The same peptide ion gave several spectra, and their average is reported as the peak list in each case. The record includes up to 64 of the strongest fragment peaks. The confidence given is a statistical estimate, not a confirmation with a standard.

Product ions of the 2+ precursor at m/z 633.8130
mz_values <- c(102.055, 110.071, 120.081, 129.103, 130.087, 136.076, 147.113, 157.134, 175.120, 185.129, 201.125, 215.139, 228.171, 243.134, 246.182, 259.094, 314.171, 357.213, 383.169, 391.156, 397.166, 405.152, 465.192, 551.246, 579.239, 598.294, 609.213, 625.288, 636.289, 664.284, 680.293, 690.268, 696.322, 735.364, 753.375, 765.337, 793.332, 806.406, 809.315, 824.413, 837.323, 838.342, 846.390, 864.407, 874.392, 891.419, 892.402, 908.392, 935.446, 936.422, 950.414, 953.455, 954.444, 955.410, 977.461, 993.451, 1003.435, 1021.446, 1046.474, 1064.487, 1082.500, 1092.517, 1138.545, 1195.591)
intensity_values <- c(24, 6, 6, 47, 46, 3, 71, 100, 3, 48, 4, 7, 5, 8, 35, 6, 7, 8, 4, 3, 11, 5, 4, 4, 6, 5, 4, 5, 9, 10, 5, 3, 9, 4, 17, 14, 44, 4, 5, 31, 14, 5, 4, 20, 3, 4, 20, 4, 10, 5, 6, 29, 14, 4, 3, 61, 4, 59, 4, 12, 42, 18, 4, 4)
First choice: ALEEAGAEVEVK with a sodium ion in place of a proton (+21.982 Da) (unlocalised)
Probability correct: 99%
Protein's organism: Escherichia coli
Ions assigned:
102.055,imm. E
129.103,y1-H2O+
130.087,y1-NH3+
147.113,y1+
157.134,a2+
185.129,b2+
215.139,internal LE-CO
228.171,y2-H2O+
243.134,internal LE
246.182,y2+
314.171,b3+
357.213,y3-H2O+
465.192,b4+
598.294,y11++
636.289,a7+
664.284,b7+
765.337,a8+
793.332,b8+
864.407,a9+
874.392,b9-H2O+
892.402,b9+
935.446,y9-H2O+
936.422,y9-NH3+
953.455,y9+
954.444,y9+ M+1
993.451,a10+
1003.435,b10-H2O+
1021.446,b10+
1064.487,y10-H2O+
1082.500,y10+
1195.591,y11+

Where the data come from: This one is from Escherichia coli. Peptide fragmentation: HCD.